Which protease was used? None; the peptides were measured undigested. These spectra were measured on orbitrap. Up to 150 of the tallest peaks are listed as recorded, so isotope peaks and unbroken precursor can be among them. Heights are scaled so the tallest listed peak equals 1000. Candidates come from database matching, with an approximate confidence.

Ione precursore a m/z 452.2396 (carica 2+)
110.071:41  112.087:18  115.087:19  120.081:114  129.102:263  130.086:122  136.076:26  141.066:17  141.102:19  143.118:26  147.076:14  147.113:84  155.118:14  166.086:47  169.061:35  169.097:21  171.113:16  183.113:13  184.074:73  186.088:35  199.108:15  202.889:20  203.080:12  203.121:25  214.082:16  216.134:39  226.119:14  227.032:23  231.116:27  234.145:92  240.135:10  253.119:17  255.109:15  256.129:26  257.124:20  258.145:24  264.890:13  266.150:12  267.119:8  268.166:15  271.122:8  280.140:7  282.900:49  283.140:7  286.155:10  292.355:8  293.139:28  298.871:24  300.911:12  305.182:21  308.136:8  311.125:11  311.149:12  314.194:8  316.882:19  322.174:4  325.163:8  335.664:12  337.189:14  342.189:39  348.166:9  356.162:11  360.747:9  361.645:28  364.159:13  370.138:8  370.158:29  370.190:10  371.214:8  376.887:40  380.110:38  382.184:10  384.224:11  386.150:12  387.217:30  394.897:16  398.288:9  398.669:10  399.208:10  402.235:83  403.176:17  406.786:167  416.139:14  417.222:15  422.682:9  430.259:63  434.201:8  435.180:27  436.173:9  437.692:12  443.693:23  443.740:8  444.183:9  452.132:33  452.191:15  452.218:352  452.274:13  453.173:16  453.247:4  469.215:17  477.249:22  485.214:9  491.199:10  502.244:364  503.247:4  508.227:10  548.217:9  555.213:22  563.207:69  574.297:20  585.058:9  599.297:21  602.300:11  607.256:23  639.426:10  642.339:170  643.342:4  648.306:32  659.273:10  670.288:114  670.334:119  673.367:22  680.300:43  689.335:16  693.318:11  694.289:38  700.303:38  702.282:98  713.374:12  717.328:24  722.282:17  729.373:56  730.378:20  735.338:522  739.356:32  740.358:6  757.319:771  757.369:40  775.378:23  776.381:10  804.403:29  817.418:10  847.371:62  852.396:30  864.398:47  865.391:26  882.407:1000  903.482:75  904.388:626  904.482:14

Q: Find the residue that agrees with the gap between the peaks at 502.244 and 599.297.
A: A difference of 97.053 is observed; it matches proline (P), residue mass 97.053.

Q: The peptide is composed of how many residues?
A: The peptide is 8 residues long.

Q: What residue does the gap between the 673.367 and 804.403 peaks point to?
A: The spacing comes out at 131.036. That corresponds to methionine (M), residue mass 131.040.

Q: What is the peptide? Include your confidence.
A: VMRDPASK, confident

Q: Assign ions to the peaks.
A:
147.113,y1
234.145,y2
305.182,y3
402.235,y4
673.367,y6
337.189,y6^2
804.403,y7
231.116,b2
387.217,b3
502.244,b4
599.297,b5
670.334,b6
757.369,b7
129.102,y1-H2O
130.086,y1-NH3
216.134,y2-H2O
384.224,y4-H2O
370.190,b3-NH3
485.214,b4-NH3
739.356,b7-H2O
203.121,a2
642.339,a6
729.373,a7
112.087,imm. R-NH3
503.247,b4+i
643.342,a6+i
730.378,a7+i
740.358,b7-H2O+i

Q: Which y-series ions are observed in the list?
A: y1, y2, y3, y4, y6 and y7.